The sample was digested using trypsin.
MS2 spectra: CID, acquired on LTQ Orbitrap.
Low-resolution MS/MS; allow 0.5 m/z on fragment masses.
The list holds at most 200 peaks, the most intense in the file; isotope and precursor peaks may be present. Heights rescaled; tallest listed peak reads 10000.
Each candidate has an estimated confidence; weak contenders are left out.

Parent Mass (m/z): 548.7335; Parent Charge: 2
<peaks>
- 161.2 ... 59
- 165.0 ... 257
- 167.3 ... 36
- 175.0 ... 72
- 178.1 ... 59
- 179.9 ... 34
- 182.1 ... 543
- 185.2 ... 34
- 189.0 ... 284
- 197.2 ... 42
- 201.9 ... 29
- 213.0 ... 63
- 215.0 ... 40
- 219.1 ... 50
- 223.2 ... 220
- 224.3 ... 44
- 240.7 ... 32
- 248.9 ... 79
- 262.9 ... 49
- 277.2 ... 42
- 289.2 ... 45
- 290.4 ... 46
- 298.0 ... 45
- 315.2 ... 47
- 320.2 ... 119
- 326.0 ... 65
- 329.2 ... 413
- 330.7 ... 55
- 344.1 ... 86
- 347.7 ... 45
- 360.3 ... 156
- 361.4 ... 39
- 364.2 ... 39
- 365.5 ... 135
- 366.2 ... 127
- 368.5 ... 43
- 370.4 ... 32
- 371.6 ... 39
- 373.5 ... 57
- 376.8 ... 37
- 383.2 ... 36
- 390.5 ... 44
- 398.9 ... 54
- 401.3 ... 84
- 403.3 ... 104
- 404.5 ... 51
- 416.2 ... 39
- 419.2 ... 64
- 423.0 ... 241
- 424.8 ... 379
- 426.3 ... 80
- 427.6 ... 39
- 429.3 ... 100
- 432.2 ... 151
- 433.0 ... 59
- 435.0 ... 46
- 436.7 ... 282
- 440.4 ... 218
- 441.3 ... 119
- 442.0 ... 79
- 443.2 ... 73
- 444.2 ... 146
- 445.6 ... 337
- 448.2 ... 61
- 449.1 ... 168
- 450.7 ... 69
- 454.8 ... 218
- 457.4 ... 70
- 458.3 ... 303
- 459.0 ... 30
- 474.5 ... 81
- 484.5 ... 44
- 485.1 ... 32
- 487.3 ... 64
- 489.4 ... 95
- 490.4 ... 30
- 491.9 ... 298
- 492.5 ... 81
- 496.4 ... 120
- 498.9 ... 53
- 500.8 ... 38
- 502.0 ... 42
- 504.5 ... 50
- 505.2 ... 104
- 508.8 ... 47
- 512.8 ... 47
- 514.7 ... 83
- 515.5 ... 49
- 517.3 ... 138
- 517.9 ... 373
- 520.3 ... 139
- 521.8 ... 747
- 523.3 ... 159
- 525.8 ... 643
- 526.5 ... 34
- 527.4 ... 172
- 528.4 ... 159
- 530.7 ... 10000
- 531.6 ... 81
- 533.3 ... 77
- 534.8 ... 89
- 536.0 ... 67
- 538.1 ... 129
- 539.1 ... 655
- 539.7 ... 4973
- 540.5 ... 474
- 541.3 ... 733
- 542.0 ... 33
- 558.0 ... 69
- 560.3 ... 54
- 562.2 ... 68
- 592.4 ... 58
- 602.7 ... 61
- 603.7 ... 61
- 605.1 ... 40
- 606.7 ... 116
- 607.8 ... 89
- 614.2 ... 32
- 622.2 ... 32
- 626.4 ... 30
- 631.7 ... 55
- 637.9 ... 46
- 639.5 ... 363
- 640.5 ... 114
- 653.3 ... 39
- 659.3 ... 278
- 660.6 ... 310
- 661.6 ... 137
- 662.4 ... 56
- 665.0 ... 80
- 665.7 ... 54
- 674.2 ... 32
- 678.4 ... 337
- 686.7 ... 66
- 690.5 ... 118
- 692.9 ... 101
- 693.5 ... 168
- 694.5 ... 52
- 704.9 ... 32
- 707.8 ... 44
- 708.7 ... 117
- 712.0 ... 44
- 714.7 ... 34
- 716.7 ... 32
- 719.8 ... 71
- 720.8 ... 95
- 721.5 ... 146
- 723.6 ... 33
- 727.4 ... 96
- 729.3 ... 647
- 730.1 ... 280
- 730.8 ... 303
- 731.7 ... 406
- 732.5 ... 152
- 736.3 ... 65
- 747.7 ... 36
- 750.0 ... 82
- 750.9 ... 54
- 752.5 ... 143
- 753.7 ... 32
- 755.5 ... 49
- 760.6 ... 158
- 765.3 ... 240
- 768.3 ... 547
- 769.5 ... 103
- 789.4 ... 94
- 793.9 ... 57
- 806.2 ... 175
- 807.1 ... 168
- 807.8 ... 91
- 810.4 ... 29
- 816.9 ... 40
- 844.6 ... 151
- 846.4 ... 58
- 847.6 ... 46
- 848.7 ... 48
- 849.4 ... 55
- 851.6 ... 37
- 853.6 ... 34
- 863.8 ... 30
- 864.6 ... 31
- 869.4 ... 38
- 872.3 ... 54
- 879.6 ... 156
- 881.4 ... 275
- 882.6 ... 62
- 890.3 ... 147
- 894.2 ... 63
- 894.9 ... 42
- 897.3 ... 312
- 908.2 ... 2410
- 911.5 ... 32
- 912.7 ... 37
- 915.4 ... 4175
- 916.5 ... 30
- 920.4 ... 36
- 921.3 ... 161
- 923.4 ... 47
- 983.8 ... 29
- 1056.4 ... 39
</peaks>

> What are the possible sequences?
STTEHPDFY
Certainty: 99%

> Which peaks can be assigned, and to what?
y1	182.1
b2	189.0
y2	329.2
y7^2	454.8
prec-18^2	539.7
y4	541.3
y5	678.4
b7	768.3
b7 13C	769.5
b8-18	897.3
y7	908.2
b8	915.4
b8 13C	916.5

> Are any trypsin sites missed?
None were missed.

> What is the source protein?
Ferrous iron transport protein B (feoB, A0ABY6HAG4, Acetobacterium wieringae), residues 192 to 200; it is shared, with other genes numbering 1.

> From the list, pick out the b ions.
b2, b7 and b8.

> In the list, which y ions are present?
y1, y2, y4, y5 and y7.